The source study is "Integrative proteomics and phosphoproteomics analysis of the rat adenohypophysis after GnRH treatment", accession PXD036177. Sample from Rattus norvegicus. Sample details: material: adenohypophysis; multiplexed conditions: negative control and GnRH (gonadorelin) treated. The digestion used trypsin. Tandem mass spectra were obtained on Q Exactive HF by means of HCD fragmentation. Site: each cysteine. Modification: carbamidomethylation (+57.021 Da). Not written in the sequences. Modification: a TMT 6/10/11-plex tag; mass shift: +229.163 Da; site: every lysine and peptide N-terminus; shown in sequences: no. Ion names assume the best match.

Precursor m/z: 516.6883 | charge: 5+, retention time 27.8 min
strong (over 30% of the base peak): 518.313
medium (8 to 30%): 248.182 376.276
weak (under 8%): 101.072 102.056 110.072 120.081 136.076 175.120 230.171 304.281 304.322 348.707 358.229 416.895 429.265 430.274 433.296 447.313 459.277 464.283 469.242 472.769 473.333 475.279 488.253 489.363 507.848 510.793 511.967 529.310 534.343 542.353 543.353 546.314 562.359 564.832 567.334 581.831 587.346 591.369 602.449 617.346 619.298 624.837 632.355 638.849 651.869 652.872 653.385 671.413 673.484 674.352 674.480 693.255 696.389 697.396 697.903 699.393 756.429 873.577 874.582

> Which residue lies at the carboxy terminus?
That is lysine (K).

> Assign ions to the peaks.
mz,ion
376.276,y1
447.313,y2
534.343,y3
591.369,y4
542.353,b3
475.279,b7++
510.793,b8++
546.314,b9++
581.831,b10++
617.346,b11++
652.872,b12++
653.385,b4-NH3
101.072,imm. Q
110.072,imm. H
230.171,cleaved tag

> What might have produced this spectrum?
LAQQHAAAAAAAAAATNQQGSAK [0.99]